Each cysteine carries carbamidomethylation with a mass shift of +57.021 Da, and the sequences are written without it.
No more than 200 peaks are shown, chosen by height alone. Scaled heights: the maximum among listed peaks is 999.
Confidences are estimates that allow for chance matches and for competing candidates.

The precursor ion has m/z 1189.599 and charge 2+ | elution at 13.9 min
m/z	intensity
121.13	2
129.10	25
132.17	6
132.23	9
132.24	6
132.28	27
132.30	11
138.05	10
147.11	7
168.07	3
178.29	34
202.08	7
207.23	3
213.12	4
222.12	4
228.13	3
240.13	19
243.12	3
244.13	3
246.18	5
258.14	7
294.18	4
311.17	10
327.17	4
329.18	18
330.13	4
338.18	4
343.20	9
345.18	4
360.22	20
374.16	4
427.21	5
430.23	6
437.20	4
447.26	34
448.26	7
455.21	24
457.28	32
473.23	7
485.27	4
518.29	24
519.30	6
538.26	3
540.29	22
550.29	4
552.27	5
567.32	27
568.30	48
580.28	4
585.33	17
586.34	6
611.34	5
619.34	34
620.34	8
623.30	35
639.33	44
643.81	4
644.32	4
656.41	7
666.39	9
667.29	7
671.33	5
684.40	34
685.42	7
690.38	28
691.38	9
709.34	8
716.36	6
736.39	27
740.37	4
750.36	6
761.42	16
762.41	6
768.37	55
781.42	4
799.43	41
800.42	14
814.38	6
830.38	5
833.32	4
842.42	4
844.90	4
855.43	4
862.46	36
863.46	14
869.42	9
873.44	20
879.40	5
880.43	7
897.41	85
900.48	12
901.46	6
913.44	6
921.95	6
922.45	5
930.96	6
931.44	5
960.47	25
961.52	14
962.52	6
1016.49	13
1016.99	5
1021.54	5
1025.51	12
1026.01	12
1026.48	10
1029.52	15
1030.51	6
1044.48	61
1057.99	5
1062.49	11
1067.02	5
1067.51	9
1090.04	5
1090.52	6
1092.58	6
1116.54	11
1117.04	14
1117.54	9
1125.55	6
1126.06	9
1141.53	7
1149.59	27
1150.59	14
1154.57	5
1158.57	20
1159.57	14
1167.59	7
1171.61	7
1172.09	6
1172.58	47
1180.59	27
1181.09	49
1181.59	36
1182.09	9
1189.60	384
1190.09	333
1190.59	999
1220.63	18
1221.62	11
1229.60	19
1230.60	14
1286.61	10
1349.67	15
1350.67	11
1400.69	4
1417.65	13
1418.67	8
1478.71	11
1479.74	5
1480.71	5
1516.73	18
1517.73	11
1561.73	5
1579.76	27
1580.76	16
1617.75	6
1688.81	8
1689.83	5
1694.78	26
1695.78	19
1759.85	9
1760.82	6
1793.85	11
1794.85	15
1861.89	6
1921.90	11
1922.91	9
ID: KAEKQVDTEEAGMVTAATASNVK
How sure: very strong
PTMs: none | Bond coverage: 22 of 22 | Protein: PC4 and SFRS1-interacting protein (Psip1, Q99JF8) | Organism: Mus musculus | Order not fixed by the main ion series: none
Fragment assignments: 129.10 y1-H2O; 147.11 y1; 202.08 internal SN; 228.13 internal QV; 240.13 internal EK-H2O; 244.13 internal TAA; 246.18 y2; 258.14 internal EK; 311.17 b3-H2O; 329.18 b3; 330.13 internal EEA; 343.20 y3-NH3; 360.22 y3; 430.23 y4-NH3; 447.26 y4; 448.26 y4 M+1; 457.28 b4; 485.27 internal EKQV; 518.29 y5; 519.30 y5 M+1; 567.32 b5-H2O; 585.33 b5; 586.34 b5 M+1; 619.34 y6; 620.34 y6 M+1; 643.81 b12^2; 656.41 a6; 666.39 b6-H2O; 684.40 b6; 690.38 y7; 691.38 y7 M+1; 709.34 b13^2; 750.36 b14-NH3^2; 761.42 y8; 781.42 b7-H2O; 799.43 b7; 844.90 b16^2; 862.46 y9; 863.46 y9 M+1; 880.43 b17^2; 900.48 b8; 921.95 b18-H2O^2; 922.45 b18-H2O^2 M+1; 930.96 b18^2; 961.52 y10; 962.52 y10 M+1; 1025.51 y20^2; 1026.01 y20^2 M+1; 1029.52 b9; 1057.99 b21-H2O^2; 1067.02 b21^2; 1090.04 y21^2; 1092.58 y11; 1116.54 b22^2; 1117.04 b22^2 M+1; 1117.54 b22^2 M+2; 1125.55 y22^2; 1126.06 y22^2 M+1; 1141.53 b10-NH3; 1149.59 y12; 1150.59 y12 M+1; 1158.57 b10; 1159.57 b10 M+1; 1180.59 parent-H2O^2; 1181.09 parent-NH3^2; 1181.59 parent-NH3^2 M+1; 1182.09 parent-NH3^2 M+2; 1189.60 parent^2; 1190.09 parent^2 M+1; 1220.63 y13; 1221.62 y13 M+1; 1229.60 b11; 1230.60 b11 M+1; 1286.61 b12; 1349.67 y14; 1350.67 y14 M+1; 1417.65 b13; 1418.67 b13 M+1; 1478.71 y15; 1516.73 b14; 1517.73 b14 M+1; 1561.73 y16-H2O; 1579.76 y16; 1580.76 y16 M+1; 1688.81 b16; 1694.78 y17; 1695.78 y17 M+1; 1759.85 b17; 1793.85 y18; 1794.85 y18 M+1; 1921.90 y19; 1922.91 y19 M+1

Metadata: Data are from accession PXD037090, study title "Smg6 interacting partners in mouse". The sample was prepared from Mus musculus. Experimental condition: material: chromatoid body from testis; genotype: control (Smg6 floxed, Ngn3-Cre negative); extract: DDX4 immunoprecipitation (chromatoid body isolation). The proteins were cleaved with trypsin. MS instrument: LTQ Orbitrap Elite | fragmentation: HCD.